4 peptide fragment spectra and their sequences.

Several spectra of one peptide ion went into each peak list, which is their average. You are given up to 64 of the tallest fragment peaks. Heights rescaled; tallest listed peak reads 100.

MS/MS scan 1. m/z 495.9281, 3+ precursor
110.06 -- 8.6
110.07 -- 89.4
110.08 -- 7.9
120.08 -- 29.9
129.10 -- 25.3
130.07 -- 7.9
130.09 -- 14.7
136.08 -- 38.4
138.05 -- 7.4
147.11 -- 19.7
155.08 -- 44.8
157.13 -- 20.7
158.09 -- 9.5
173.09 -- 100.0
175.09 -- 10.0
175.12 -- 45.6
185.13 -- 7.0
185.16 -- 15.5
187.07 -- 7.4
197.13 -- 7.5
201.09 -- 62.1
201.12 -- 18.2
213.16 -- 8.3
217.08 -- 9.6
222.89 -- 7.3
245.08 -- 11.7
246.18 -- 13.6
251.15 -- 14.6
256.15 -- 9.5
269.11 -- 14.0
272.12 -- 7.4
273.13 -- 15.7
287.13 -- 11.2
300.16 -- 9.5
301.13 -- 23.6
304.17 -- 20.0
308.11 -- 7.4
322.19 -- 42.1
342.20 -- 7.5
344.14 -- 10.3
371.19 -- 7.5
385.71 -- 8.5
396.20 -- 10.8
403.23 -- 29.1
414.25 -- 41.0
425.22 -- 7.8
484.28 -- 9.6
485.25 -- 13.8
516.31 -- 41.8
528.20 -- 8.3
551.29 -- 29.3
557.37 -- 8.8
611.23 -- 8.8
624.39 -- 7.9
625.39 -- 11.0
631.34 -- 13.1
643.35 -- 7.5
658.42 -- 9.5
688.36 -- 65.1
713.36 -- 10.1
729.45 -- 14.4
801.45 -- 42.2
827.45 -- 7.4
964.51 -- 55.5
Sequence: AEAIHYIGDLVQ[Deamidated]R
Assignment confidence: 99%
Modified residues: deamidation on Q12; From protein: DNA-directed RNA polymerase subunit alpha (rpoA, P0A7Z4); Location: 272-284; Taxon: Escherichia coli
Assignments: 110.07 imm(H) | 136.08 imm(Y) | 157.13 int. AI-28 | 158.09 y1-17 | 173.09 a2 | 175.12 y1 | 185.13 int. AI | 185.16 int. LV-28 | 201.09 b2 | 213.16 int. LV | 251.15 int. IH | 272.12 b3 | 273.13 int. HY-28 | 287.13 y2-17 | 301.13 int. HY | 322.19 int. AIH | 342.20 int. LVQ[Deamidated] | 403.23 y3 | 485.25 int. AIHY | 516.31 y4 | 551.29 y9^2 | 631.34 y5 | 643.35 y11^2 | 688.36 y6 | 801.45 y7 | 964.51 y8

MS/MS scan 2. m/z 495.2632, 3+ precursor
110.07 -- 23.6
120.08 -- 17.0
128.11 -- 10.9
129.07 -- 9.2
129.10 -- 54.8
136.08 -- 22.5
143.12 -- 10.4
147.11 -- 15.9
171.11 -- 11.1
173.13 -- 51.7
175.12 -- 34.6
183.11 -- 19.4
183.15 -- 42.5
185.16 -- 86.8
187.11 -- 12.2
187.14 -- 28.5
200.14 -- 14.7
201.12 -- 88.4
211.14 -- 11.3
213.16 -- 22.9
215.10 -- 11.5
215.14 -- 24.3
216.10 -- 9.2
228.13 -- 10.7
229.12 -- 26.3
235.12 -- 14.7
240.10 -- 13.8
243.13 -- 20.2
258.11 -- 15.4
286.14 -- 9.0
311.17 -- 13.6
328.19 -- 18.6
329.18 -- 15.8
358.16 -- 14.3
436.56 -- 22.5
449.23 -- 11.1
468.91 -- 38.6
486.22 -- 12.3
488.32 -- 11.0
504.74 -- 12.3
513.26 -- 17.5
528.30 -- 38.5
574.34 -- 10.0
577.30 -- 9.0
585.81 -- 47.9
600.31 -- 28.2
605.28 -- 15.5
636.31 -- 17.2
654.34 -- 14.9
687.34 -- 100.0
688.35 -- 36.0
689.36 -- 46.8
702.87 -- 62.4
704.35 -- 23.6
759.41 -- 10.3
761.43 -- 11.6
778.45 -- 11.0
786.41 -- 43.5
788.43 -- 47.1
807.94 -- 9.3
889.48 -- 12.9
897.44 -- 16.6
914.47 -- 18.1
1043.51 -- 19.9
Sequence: LVDIEQVSSTH[Carbamidomethyl]AK
Assignment confidence: 99%
Modified residues: carbamidomethylation on H11; From protein: DNA-directed RNA polymerase subunit alpha (rpoA, P0A7Z4); Location: 13-25; Taxon: Escherichia coli
Assignments: 110.07 imm(H) | 129.10 y1-18 | 147.11 y1 | 185.16 a2 | 200.14 y2-18 | 201.12 y2-17 | 213.16 b2 | 328.19 b3 | 358.16 int. DIE | 449.23 y8-17^2 | 486.22 int. DIEQ | 513.26 y9-18^2 | 600.31 y5 | 636.31 y11^2 | 687.34 y6 | 688.35 y6 M+1 | 786.41 y7 | 897.44 y8-17 | 914.47 y8 | 1043.51 y9

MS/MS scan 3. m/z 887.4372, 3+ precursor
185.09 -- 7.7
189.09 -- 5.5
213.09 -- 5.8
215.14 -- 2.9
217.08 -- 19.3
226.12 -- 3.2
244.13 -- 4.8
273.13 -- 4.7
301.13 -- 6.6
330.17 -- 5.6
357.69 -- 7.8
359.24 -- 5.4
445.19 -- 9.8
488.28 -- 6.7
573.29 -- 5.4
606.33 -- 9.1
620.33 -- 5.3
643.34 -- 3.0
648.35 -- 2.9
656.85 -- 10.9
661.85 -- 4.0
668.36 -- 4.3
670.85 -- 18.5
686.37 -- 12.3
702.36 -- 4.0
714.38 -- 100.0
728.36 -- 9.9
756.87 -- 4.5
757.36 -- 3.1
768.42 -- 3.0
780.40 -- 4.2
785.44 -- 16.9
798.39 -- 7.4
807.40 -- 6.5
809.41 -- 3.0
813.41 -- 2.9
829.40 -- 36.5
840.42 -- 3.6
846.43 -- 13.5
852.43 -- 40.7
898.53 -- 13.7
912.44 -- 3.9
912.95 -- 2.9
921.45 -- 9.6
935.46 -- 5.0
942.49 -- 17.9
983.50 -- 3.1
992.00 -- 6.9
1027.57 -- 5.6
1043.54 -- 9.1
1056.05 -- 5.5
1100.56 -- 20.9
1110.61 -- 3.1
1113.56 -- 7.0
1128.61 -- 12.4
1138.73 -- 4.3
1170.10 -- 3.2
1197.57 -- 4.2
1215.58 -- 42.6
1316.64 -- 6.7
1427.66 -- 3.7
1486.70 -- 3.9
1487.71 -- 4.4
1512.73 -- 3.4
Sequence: TDLDKLVIEM[Oxidation]ET[Acetyl]NGTIDPEEAIR
Assignment confidence: 99%
Modified residues: oxidation on M10 and acetylation on T12; From protein: DNA-directed RNA polymerase subunit alpha (rpoA, P0A7Z4); Location: 196-218; Taxon: Escherichia coli
Assignments: 185.09 int. DP-28 | 189.09 a2 | 213.09 int. DP | 215.14 int. TI | 217.08 b2 | 244.13 int. DK | 330.17 b3 | 357.69 y6^2 | 359.24 y3 | 445.19 b4 | 488.28 y4 | 573.29 b5 | 668.36 b6-18 | 686.37 b6 | 714.38 y6 | 768.42 b7-17 | 785.44 b7 | 829.40 y7 | 898.53 b8 | 942.49 y8 | 1027.57 b9 | 1043.54 y9 | 1100.56 y10 | 1110.61 b10-64 | 1197.57 y11-17 | 1486.70 y13 | 1487.71 y13 M+1

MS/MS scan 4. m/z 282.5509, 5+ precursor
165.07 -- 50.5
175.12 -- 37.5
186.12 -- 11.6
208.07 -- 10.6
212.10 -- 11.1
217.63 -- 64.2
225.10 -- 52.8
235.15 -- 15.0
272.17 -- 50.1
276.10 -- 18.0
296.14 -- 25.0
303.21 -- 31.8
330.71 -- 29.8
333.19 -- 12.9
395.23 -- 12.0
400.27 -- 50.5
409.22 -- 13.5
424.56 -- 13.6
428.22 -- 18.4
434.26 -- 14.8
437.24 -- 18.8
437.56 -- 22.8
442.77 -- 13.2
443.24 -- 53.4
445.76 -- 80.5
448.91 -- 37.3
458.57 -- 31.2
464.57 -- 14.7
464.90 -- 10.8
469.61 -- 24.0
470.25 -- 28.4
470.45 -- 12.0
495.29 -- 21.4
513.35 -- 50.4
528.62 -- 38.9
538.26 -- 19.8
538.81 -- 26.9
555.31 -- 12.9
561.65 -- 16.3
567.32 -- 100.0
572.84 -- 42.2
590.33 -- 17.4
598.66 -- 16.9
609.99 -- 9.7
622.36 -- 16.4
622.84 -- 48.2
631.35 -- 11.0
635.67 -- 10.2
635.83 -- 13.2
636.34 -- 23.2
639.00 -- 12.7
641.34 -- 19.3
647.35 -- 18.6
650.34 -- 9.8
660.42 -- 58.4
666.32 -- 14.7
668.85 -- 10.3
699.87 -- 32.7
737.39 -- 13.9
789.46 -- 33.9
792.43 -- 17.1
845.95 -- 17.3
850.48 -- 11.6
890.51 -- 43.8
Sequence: M[Oxidation]QGSVTEFLKPR
Assignment confidence: 99%
Modified residues: oxidation on M1; From protein: DNA-directed RNA polymerase subunit alpha (rpoA, P0A7Z4); Location: 1-12; Taxon: Escherichia coli
Assignments: 175.12 y1 | 212.10 b2-64 | 272.17 y2 | 276.10 b2 | 330.71 y5^2 | 395.23 y6^2 | 400.27 y3 | 445.76 y7^2 | 470.25 prec^3 | 495.29 y8^2 | 513.35 y4 | 538.81 y9^2 | 567.32 y10^2 | 622.84 y11-17^2 | 631.35 y11^2 | 660.42 y5 | 789.46 y6 | 890.51 y7

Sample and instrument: Species sampled: Escherichia coli. The experiment used HCD for fragmentation.